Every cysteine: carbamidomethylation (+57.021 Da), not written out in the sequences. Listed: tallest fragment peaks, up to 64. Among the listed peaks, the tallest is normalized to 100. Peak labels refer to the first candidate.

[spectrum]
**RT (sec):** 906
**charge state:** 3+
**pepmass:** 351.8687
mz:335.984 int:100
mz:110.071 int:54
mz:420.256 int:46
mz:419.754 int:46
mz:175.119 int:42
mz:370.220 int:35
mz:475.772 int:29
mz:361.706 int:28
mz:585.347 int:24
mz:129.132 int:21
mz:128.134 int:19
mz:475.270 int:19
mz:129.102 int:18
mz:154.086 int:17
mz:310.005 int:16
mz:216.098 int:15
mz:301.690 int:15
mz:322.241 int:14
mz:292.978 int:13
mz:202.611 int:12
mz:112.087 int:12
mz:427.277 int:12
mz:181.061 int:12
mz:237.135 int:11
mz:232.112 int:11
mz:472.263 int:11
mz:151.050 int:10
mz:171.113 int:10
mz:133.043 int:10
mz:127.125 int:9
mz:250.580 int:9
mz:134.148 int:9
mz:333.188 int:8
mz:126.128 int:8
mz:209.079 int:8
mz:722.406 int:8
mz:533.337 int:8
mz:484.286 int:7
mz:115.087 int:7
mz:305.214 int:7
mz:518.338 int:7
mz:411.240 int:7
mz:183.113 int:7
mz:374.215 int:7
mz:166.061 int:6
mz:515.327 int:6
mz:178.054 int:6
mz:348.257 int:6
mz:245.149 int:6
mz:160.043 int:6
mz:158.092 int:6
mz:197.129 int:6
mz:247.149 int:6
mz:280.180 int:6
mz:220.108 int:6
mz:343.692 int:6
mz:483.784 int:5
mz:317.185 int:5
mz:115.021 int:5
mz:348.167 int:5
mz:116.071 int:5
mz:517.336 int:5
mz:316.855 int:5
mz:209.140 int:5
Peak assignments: 110.071 -> immonium H, 420.256 -> y7(2+) M+1, 419.754 -> y7(2+), 175.119 -> y1, 370.220 -> y6(2+), 361.706 -> y6-NH3(2+), 585.347 -> y5-NH3, 475.270 -> y8-NH3(2+), 216.098 -> b2, 301.690 -> y5(2+), 112.087 -> immonium R-NH3, 472.263 -> y4-NH3, 333.188 -> y3, 722.406 -> y6-NH3, 411.240 -> y7-NH3(2+), 245.149 -> y4(2+), 158.092 -> y1-NH3, 247.149 -> y6(3+), 483.784 -> y8(2+)
Proposed peptide: SQVHLRSAR - almost certain
Chemical formula: C43H76N18O13
Monoisotopic mass: 1052.5839 Da
Bonds covered: 7 of 8
From protein: AarF domain-containing protein kinase 1 (Adck1, Q9D0L4)
Taxon: Mus musculus
Measured neutral mass: 1052.584 Da
Order not shown by the fragments: S7-A8

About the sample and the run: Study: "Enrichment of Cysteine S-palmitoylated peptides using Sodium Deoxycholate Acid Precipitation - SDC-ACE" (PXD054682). The study covers Acyrthosiphon pisum and Mus musculus. Recorded for this sample: material: tissue membrane protein fraction (pooled TMT mix of six tissues); tmt channels: kidney, heart, brain, liver, brown adipose tissue, white adipose tissue (2 replicates each), tissue mixture; extract: SDC-ACE enriched de-palmitoylated peptides; method: TMTpro labelling, high pH RP fractionation, Orbitrap Exploris 480, HCD; fraction: high pH fraction 02. The peptides come from proteins digested with trypsin. Which fragmentation method? HCD.